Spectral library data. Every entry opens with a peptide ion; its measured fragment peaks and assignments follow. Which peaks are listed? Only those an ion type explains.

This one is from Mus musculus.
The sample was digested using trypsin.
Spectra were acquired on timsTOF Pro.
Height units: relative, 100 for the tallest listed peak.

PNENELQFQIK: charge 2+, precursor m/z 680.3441
<p m="341.144" h="32"/> [b3]
<p m="535.320" h="33"/> [y4]
<p m="776.461" h="55"/> [y6]
<p m="808.335" h="100"/> [b7-NH3]
<p m="825.371" h="90"/> [b7]
<p m="905.520" h="87"/> [y7]
<p m="1019.557" h="91"/> [y8]
<p m="1262.636" h="60"/> [y10]
Match confidence: firm, 98%

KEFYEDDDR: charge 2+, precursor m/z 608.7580
<p m="405.169" h="10"/> [y3]
<p m="405.220" h="11"/> [b3]
<p m="440.179" h="9"/> [internal-EFY]
<p m="520.195" h="20"/> [y4]
<p m="600.251" h="22"/> [prec-NH3 2+]
<p m="600.747" h="22"/> [prec-NH3 2+ iso1]
<p m="649.235" h="41"/> [y5]
<p m="680.301" h="14"/> [b5-NH3]
<p m="812.306" h="69"/> [y6]
<p m="812.336" h="24"/> [b6]
<p m="927.358" h="24"/> [b7]
<p m="959.370" h="100"/> [y7]
<p m="1042.396" h="9"/> [b8]
<p m="1070.414" h="19"/> [y8-H2O]
<p m="1071.379" h="15"/> [y8-NH3]
<p m="1088.404" h="20"/> [y8]
Match confidence: firm, 99%